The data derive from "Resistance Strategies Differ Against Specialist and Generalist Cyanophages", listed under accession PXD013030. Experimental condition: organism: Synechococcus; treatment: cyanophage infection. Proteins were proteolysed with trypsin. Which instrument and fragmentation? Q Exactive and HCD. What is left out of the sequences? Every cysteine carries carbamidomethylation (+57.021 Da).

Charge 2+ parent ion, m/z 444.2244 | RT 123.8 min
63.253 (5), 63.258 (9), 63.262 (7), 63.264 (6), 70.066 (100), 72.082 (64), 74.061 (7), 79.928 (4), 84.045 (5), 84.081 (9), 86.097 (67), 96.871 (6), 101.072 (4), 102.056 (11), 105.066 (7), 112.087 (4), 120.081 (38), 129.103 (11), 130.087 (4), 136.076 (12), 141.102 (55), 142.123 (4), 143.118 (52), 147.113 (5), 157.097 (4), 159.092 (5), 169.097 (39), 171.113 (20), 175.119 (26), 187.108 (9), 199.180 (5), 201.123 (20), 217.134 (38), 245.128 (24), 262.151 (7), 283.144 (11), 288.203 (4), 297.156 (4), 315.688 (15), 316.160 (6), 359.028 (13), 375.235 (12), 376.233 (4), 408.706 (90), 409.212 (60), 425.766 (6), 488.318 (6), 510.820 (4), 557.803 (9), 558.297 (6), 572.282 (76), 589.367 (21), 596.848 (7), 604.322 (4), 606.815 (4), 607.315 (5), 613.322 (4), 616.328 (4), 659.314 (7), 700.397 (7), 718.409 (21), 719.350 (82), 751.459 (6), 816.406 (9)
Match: APFYFSR - very strong, 99%
Mods: none; Chemical formula: C44H58N10O10; Calculated monoisotopic mass: 886.4337 Da; Precursor mass error: +0.6 ppm; Explained intensity: 50%; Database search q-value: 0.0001; Neutral mass: 886.434 Da
Fragment ions: 175.119 [y1] | 262.151 [y2] | 572.282 [y4] | 719.350 [y5] | 816.406 [y6] | 408.706 [y6++] | 169.097 [b2] | 141.102 [a2] | 217.134 [internal-PF-CO] | 245.128 [internal-PF] | 70.066 [imm(P)] | 112.087 [imm(R-NH3)] | 120.081 [imm(F)] | 136.076 [imm(Y)]